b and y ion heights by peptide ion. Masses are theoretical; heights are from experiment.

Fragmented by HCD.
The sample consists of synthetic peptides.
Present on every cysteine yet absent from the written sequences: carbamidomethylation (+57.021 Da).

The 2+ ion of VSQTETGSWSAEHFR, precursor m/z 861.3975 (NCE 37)
(175.1190 56) y1+
(187.1077 7) b2+
(322.1874 29) y2+
(459.2463 53) y3+
(588.2889 22) y4+
(659.3260 25) y5+
(746.3580 65) y6+
(932.4373 52) y7+
(1019.4694 43) y8+
(1076.4908 100) y9+
(1177.5385 97) y10+
(1306.5811 37) y11+
(1407.6288 37) y12+

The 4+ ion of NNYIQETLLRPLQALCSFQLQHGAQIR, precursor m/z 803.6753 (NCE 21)
(175.1190 1) y1+
(229.0931 42) b2+
(392.1565 51) b3+
(505.2405 21) b4+
(544.3202 1) y5+
(599.3280 1) y10++
(623.3329 15) b10++
(633.2991 4) b5+
(642.8440 2) y11++
(656.3475 3) y17+++
(681.3791 1) y6+
(708.3812 19) y18+++
(722.8593 7) y12++
(728.4014 1) b12++
(746.0759 16) y19+++
(762.3417 3) b6+
(779.4014 2) y13++
(783.7706 12) y20+++
(792.4307 2) b13++
(814.9199 3) y14++
(817.4531 22) y21+++
(827.9492 2) b14++
(860.4673 29) y22+++
(863.3893 2) b7+
(878.9492 3) y15++
(903.1536 100) y23+++
(922.5217 1) y8+
(940.8482 82) y24+++
(964.5065 1) b16++
(975.4994 1) b25+++
(976.4734 2) b8+
(984.0176 20) y17++
(995.2027 55) y25+++
(1033.2169 1) y26+++
(1089.5575 2) b9+
(1245.6586 1) b10+

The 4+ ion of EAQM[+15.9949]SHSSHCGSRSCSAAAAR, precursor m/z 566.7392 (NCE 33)
(175.1190 9) y1+
(201.0870 3) b2+
(317.1932 4) y3+
(329.1456 2) b3+
(388.2303 9) y4+
(418.5206 3) y12+++
(459.2674 5) y5+
(464.2069 24) y13+++
(493.2176 6) y14+++
(518.7513 6) y10++
(522.2283 23) y15+++
(547.2620 51) y11++
(563.2130 5) b5+
(567.9146 43) y16+++
(596.9253 58) y17+++
(627.2773 100) y12++
(645.9371 41) y18+++
(688.6233 10) y19+++
(695.8068 14) y13++
(712.3023 9) y20+++
(739.3228 21) y14++
(782.8388 44) y15++
(793.3621 3) y8+
(851.3683 5) y16++
(894.8843 7) y17++
(968.4020 2) y18++

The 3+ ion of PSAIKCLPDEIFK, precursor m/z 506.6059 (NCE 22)
(147.1128 13) y1+
(185.0921 17) b2+
(204.1363 5) y3++
(249.1577 5) b5++
(256.1292 5) b3+
(294.1812 7) y2+
(329.1731 16) b6++
(369.2133 17) b4+
(374.6974 35) y6++
(385.7151 62) b7++
(491.7549 9) b9++
(511.2548 15) y8++
(536.3079 11) y4+
(556.2762 13) b10++
(575.3022 8) y9++
(612.8183 10) b11++
(631.8443 13) y10++
(651.3348 8) y5+
(657.3389 10) b6+
(667.3629 44) y11++
(686.3525 6) b12++
(710.8788 100) y12++
(748.3876 92) y6+
(770.4229 13) b7+
(861.4716 7) y7+
(1021.5023 4) y8+

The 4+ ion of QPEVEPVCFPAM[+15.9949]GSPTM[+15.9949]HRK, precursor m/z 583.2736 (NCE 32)
(147.1128 7) y1+
(303.2139 5) y2+
(415.5340 24) y11+++
(454.2296 4) b4+
(465.2347 6) y8++
(538.7524 14) y9++
(574.2710 19) y10++
(583.2722 76) b5+
(583.2740 76) y15+++
(622.7974 100) y11++
(680.3250 10) b6+
(696.3315 23) y12++
(776.3469 23) y13++
(779.3934 17) b7+
(785.4087 11) y6+
(929.4622 9) y8+
(939.4241 11) b8+

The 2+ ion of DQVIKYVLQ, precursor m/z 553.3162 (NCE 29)
(147.0764 77) y1+
(244.0928 100) b2+
(260.1605 29) y2+
(343.1612 33) b3+
(359.2289 1) y3+
(374.2054 2) b6++
(423.7396 2) b7++
(431.7735 1) y7++
(456.2453 14) b4+
(480.2816 1) b8++
(522.2922 5) y4+
(584.3402 2) b5+
(650.3872 23) y5+
(747.4036 13) b6+
(763.4713 43) y6+
(846.4720 32) b7+
(862.5397 42) y7+
(959.5560 24) b8+

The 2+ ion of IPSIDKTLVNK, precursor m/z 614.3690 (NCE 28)
(147.1128 15) y1+
(211.1441 10) b2+
(261.1557 6) y2+
(298.1761 2) b3+
(509.3006 8) y9++
(526.2871 4) b5+
(557.8270 100) y10++
(702.4509 2) y6+
(755.4298 1) b7+
(817.4778 7) y7+
(930.5618 4) y8+
(967.5823 5) b9+
(1017.5939 14) y9+
(1081.6252 2) b10+
(1114.6466 4) y10+

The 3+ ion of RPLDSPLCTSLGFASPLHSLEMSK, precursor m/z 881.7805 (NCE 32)
(147.1128 25) y1+
(234.1448 38) y2+
(285.1557 4) b5++
(333.6821 29) b6++
(365.1853 25) y3+
(367.2452 5) b3+
(390.2242 12) b7++
(416.2051 15) y7++
(470.2395 37) b8++
(482.2722 53) b4+
(494.2279 13) y4+
(520.7633 20) b9++
(521.2735 37) y9++
(564.7896 44) y10++
(569.3042 40) b5+
(600.3081 11) y11++
(607.3120 12) y5+
(649.3321 39) b12++
(673.8423 15) y12++
(694.3440 57) y6+
(702.3530 38) y13++
(722.8663 7) b13++
(758.3848 7) b14++
(758.8951 14) y14++
(779.4410 96) b7+
(802.4111 7) y15++
(831.4029 52) y7+
(932.9503 4) y17++
(939.4717 32) b8+
(944.4870 13) y8+
(975.4987 12) b18++
(1019.0148 6) b19++
(1040.5193 23) b9+
(1041.5398 100) y9+
(1075.5568 4) b20++
(1127.5514 52) b10+
(1128.5718 82) y10+
(1140.0781 18) b21++
(1199.6089 50) y11+
(1240.6354 29) b11+
(1297.6569 53) b12+
(1346.6772 20) y12+
(1403.6987 64) y13+
(1444.7253 10) b13+
(1515.7625 9) b14+
(1516.7828 16) y14+
(1602.7944 13) b15+
(1603.8148 17) y15+
(1704.8625 4) y16+
(1812.9313 4) b17+